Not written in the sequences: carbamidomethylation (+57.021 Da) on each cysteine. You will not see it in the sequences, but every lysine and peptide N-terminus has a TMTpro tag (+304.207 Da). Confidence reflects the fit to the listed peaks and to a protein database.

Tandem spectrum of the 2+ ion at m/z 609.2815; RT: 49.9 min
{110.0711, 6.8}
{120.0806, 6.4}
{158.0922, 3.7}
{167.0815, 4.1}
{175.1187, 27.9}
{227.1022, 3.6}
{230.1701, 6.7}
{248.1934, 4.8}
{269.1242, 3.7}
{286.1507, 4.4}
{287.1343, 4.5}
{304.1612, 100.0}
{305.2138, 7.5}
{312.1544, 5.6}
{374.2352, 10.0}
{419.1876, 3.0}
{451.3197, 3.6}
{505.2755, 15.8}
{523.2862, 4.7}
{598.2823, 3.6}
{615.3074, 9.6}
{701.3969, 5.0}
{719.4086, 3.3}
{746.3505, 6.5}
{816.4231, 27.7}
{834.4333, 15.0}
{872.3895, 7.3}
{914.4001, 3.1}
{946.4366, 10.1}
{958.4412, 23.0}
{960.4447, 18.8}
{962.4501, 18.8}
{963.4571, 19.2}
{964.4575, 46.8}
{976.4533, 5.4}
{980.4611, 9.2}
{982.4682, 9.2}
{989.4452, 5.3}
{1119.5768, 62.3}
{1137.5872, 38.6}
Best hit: S[Phospho]MPVDER
P(correct): 0.99
Alternative assignments: none
Molecular formula: C41[13C]7H82N11[15N]2O19PS; Calculated mass: 1216.5484 Da; Intensity explained: 40%; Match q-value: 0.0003; Protein: GTP-binding protein RAD (Rrad, P55043); Residues: 38-44; Observed mass: 1216.548 Da; Residues whose order the peaks leave open: P3-V4
Marked peaks:
ion	m/z
y1-NH3	158.0922
y1	175.1187
y2-H2O	286.1507
y2-NH3	287.1343
y2	304.1612
cleaved tag	305.2138
PVD internal	312.1544
y3	419.1876
b2-H3PO4	505.2755
y5-NH3	598.2823
y5	615.3074
b4-H3PO4	701.3969
y6	746.3505
b5-H3PO4	816.4231
b5	914.4001

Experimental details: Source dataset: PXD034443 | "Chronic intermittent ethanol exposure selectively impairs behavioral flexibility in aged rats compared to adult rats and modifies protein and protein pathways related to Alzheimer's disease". Species: Rattus norvegicus. Sample conditions: material: hippocampus; time: young adult (8 weeks old at start); extract: phosphopeptide enrichment; tmt mix: ethanol gavage and water gavage rats; fraction: 3. Enzymatic digestion was performed using trypsin. The instrument in this experiment was Q Exactive HF.